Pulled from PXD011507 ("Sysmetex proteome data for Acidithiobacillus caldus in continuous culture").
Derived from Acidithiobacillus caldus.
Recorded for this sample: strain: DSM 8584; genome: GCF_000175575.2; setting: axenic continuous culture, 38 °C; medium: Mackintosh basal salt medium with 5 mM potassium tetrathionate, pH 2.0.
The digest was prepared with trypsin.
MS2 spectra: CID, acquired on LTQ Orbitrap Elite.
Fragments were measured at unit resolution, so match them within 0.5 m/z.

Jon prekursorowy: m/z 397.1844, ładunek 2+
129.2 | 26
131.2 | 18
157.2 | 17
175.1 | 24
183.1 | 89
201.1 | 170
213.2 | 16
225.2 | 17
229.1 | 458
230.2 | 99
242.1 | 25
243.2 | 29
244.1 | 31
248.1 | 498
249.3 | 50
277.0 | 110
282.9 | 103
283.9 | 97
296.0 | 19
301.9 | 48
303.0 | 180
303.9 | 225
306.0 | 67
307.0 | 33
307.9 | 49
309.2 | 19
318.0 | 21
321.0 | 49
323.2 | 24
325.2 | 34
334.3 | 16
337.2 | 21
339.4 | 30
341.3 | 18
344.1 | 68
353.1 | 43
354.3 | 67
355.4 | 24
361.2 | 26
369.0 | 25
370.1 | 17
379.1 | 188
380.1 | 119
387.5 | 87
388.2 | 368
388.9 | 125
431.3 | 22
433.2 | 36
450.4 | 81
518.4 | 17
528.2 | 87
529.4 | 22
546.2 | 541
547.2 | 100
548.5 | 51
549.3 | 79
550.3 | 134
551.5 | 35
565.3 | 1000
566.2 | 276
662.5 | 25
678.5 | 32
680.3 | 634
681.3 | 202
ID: IDDSDTK, near certain
Formula: C31H52N8O16 | Calculated monoisotopic mass: 792.3501 Da | Mass error: +5.2 ppm | Matched intensity: 60% | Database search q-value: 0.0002 | Protein match: Probable periplasmic serine endoprotease DegP-like (BAE27_11610, A0A1E7YVL6) | Position in protein: 77-83 | Observed mass: 792.354 Da | Residues whose order the peaks leave open: S4-D5, T6-K7
Labelled peaks:
| m/z | ion |
|---|---|
| 565.3 | y5+ |
| 680.3 | y6+ |
| 546.2 | b5+ |
| 248.1 | y2+ |
| 229.1 | b2+ |
| 388.2 | precursor-H2O++ |
| 566.2 | y5+ 13C |
| 681.3 | y6+ 13C |
| 201.1 | a2+ |
| 528.2 | b5-H2O+ |
| 344.1 | b3+ |
| 433.2 | y4-NH3+ |
| 129.2 | y1-H2O+ |
| 529.4 | b5-H2O+ 13C |